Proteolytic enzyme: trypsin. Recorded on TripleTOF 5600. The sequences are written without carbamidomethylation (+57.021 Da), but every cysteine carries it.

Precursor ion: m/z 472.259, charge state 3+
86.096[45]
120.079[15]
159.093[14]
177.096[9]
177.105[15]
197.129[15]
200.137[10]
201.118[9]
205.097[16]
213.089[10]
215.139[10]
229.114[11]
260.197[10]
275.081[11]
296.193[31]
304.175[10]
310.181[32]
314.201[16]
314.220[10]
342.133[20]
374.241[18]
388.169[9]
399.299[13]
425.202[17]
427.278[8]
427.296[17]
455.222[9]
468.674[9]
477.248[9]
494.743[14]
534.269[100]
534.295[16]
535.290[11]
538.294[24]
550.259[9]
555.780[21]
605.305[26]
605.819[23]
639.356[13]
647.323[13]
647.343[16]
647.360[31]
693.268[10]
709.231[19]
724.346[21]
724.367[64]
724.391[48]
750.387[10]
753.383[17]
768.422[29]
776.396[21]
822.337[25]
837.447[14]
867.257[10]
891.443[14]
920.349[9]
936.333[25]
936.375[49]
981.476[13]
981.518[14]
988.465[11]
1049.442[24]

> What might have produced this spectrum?
LTVLPDEICNLK - firm, 99%

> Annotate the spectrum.
260.197 y2 | 374.241 y3 | 534.269 y4 | 647.360 y5 | 776.396 y6 | 988.465 y8 | 494.743 y8(2+) | 215.139 b2 | 314.201 b3 | 427.296 b4 | 768.422 b7 | 197.129 b2-H2O | 296.193 b3-H2O | 399.299 a4 | 86.096 immonium L/I

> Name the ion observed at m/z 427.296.
You are looking at b4 at m/z 427.296, which corresponds to the first 4 residues (LTVL), charge 1+.

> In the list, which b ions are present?
b2, b3, b4 and b7.